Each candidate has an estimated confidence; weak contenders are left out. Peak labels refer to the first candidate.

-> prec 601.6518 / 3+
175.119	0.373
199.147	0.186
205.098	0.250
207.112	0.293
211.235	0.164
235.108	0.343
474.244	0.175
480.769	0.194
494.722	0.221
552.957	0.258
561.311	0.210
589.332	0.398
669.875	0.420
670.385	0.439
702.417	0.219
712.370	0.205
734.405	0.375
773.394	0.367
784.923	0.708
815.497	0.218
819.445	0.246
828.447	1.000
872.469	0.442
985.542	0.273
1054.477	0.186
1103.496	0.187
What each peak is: {"y1": 175.119, "y5": 589.332, "y6": 702.417, "y7": 815.497, "y11 2+": 669.875, "y12 2+": 734.405, "y13 2+": 784.923, "y14 2+": 828.447, "b2": 235.108, "b8 2+": 494.722, "y14-H2O 2+": 819.445, "a2": 207.112}
Candidate peptides:
#1 FSTEHRTELLTEALR: confident, 99%
Elemental formula: C78H127N23O26
Calculated monoisotopic mass: 1801.9323 Da
Precursor mass error: +0.7 ppm
Explained intensity: 58%
Cleavages seen: 8 of 14
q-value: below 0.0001
From protein: DnaJ heat shock protein family (Hsp40) member C13 (Dnajc13, D4AFX7)
Residues: 85-99
Organism: Mus musculus
Order taken from the database: H5-E8, T11-L14

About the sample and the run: The sample analysed here came from Mus musculus. The peptides result from digestion with trypsin. Acquired on Orbitrap Exploris 480 with HCD.